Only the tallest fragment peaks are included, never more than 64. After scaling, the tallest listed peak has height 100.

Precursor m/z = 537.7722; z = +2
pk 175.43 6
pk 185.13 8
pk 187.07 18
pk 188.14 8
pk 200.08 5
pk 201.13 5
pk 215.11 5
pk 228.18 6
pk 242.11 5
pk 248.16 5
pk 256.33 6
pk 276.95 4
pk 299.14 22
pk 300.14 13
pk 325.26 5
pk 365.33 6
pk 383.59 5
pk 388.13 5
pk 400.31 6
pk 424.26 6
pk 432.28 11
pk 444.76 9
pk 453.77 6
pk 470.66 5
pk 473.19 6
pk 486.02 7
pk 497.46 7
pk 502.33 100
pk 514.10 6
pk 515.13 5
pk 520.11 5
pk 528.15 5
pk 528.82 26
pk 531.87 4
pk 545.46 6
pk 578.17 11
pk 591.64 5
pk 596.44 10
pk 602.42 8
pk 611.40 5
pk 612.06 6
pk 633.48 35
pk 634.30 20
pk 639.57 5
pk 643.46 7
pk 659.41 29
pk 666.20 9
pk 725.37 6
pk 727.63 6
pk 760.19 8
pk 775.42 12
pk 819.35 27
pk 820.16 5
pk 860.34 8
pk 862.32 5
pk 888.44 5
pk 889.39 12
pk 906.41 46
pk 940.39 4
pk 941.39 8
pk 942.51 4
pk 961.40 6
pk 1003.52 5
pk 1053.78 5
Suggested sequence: APSC[Carbamidomethyl]GGIGSLR, probability 99%
Theoretical neutral mass: 1073.5288 Da | Matched intensity: 46% | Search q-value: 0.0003 | From protein: Dehydrogenase/reductase SDR family member 13 (Dhrs13, Q5SS80) | Organism: Mus musculus | Neutral mass: 1073.530 Da | Residues whose order the peaks leave open: G8-R11
Annotation:
m/z 432.28: y4
m/z 545.46: y5
m/z 602.42: y6
m/z 659.41: y7
m/z 819.35: y8
m/z 906.41: y9
m/z 453.77: y9^2
m/z 1003.52: y10
m/z 502.33: y10^2
m/z 473.19: b5
m/z 888.44: y9-H2O
m/z 889.39: y9-NH3
m/z 444.76: y9-H2O^2
m/z 228.18: a3
m/z 388.13: a4
m/z 528.82: precursor-H2O^2
m/z 820.16: y8+i

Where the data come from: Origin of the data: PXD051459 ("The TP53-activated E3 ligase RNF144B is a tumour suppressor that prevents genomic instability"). Taxon: Mus musculus. The sample: material: oncogene-expressing (E1A, HRas G12V) mouse embryonic fibroblasts; genotype: control shRNA (Renilla); medium: DMEM with 10% FBS. Proteolytic enzyme: trypsin. Fragmentation: HCD; instrument: Orbitrap Eclipse. Expect fragment mass errors of up to 0.5 m/z.